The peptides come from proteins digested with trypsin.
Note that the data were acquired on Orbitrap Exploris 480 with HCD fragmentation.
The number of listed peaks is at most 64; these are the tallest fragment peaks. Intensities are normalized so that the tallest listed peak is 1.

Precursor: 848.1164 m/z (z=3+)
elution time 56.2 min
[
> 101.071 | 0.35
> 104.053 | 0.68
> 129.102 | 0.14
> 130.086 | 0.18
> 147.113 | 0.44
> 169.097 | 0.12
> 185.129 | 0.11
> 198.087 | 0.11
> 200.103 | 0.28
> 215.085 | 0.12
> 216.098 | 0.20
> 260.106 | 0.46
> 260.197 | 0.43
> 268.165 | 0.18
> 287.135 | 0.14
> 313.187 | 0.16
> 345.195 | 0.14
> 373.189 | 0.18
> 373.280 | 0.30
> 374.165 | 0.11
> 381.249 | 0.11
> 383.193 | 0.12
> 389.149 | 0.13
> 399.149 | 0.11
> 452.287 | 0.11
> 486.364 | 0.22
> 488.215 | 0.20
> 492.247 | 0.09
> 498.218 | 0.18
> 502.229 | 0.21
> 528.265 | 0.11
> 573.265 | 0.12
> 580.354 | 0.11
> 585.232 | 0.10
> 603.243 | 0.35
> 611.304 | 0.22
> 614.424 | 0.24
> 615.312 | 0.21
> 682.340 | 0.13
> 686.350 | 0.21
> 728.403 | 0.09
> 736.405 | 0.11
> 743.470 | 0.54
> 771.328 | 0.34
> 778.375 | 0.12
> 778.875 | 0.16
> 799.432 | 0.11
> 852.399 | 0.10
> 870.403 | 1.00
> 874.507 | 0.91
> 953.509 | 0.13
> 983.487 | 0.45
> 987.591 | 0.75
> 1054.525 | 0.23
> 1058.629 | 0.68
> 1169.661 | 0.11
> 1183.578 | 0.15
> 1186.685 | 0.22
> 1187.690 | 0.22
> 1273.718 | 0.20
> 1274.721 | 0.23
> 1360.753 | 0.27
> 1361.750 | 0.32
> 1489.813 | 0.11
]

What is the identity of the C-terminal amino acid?
Lysine, K.

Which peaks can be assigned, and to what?
147.11 y1; 260.20 y2; 373.28 y3; 486.36 y4; 614.42 y5; 743.47 y6; 874.51 y7; 987.59 y8; 1058.63 y9; 1186.69 y10; 1273.72 y11; 1360.75 y12; 260.11 b3; 373.19 b4; 488.22 b5; 603.24 b6; 771.33 b8; 870.40 b9; 983.49 b10; 1054.53 b11; 129.10 y1-H2O; 130.09 y1-NH3; 1169.66 y10-NH3; 585.23 b6-H2O; 852.40 b9-H2O; 101.07 a2; 345.20 a4; 169.10 internal PA; 185.13 internal LA; 198.09 internal QS-H2O; 200.10 internal AQ; 216.10 internal QS; 268.17 internal PAV; 287.14 internal AQS; 313.19 internal LAQ; 374.17 internal AQSS; 381.25 internal PAVL; 383.19 internal DPAV; 389.15 internal MEQ; 399.15 internal DDPA; 452.29 internal PAVLA; 502.23 internal LMEQ; 104.05 immonium M; 1187.69 y10 iso1; 1274.72 y11 iso1; 1361.75 y12 iso1

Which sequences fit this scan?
{"AGMLDDPAVLAQSSQALMEQLLLK": "99%"}

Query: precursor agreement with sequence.
A theoretical m/z of 848.1134 puts the error at +3.6 ppm.

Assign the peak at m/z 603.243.
The identity of the m/z 603.243 peak is b6: the first 6 residues (AGMLDD), charge 1+.

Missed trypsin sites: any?
Count: 0.

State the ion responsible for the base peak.
What appears at m/z 870.403 is b9, namely the first 9 residues (AGMLDDPAV), charge 1+.